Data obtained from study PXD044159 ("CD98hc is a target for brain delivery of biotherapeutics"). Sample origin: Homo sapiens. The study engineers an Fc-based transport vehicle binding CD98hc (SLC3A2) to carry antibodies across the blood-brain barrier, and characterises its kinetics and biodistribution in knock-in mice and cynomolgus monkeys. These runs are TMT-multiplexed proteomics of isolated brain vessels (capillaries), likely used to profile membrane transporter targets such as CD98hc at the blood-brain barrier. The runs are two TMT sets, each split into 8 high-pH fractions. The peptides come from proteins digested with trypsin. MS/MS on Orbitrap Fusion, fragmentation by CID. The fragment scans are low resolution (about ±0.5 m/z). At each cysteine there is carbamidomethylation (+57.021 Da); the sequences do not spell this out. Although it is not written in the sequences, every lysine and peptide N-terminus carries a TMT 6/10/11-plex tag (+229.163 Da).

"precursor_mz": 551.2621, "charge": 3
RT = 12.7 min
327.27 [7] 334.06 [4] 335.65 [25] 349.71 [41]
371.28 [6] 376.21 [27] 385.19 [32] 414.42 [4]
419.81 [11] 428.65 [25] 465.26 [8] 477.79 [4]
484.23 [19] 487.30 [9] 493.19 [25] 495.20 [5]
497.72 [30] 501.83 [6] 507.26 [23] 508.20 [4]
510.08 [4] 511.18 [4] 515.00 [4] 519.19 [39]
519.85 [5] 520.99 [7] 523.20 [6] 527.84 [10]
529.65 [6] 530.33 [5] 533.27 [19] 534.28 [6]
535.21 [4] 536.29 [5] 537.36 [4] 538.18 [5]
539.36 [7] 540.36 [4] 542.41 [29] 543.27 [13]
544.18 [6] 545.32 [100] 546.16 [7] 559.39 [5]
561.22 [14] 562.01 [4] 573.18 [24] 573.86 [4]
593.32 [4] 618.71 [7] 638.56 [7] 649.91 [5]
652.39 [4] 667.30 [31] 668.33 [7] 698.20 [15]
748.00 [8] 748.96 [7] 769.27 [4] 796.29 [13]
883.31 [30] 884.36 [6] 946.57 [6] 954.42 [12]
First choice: CNGHASECMK
Match probability: 99%
Modifications: only the fixed ones
Cleavages seen: 7 of 9
From protein: Laminin subunit gamma-1 (LAMC1, P11047)
Protein positions: 288-297
Protein's organism: Homo sapiens
Precursor neutral mass: 1650.764 Da
Assigned peaks: y1 (376.21), y2 (507.26), y3 (667.30), y4 (796.29), y5 (883.31), y6 (954.42), y6²⁺ (477.79), b3 (561.22), b4 (698.20), b4²⁺ (349.71), b5 (769.27), b5²⁺ (385.19), b6²⁺ (428.65), b7²⁺ (493.19), b8²⁺ (573.18), b6-H2O²⁺ (419.81), b7-H2O²⁺ (484.23), a3 (533.27), precursor-H2O³⁺ (545.32), y2+i (508.20), y3+i (668.33), y5+i (884.36)